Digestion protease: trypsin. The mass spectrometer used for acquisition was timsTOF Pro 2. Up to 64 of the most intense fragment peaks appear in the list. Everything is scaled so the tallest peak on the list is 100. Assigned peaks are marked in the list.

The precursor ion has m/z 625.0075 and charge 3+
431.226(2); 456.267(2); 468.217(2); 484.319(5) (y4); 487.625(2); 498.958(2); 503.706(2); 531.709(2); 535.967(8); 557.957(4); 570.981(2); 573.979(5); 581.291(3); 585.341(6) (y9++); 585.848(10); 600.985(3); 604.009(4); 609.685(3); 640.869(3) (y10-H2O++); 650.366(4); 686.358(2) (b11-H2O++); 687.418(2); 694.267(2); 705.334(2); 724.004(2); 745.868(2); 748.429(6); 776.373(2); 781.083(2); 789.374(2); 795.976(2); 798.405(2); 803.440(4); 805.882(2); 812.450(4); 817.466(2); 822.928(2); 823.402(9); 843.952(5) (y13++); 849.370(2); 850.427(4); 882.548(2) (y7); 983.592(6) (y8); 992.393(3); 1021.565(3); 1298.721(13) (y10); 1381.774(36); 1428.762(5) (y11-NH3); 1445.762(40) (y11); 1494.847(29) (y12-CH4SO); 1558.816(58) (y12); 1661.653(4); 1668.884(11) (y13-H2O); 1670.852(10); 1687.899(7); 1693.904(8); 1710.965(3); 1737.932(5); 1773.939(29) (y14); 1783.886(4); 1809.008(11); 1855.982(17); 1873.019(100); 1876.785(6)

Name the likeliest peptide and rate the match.
VSQLM(+15.99)EWTNKRPVIR (99%)

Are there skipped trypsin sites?
It contains 1, located after K10.

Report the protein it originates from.
Dolichyl-diphosphooligosaccharide--protein glycosyltransferase subunit MAGT1 (MAGT1, Q9H0U3), residues 41 to 55.

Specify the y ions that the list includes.
y4, y7, y8, y9, y10, y11, y12, y13 and y14.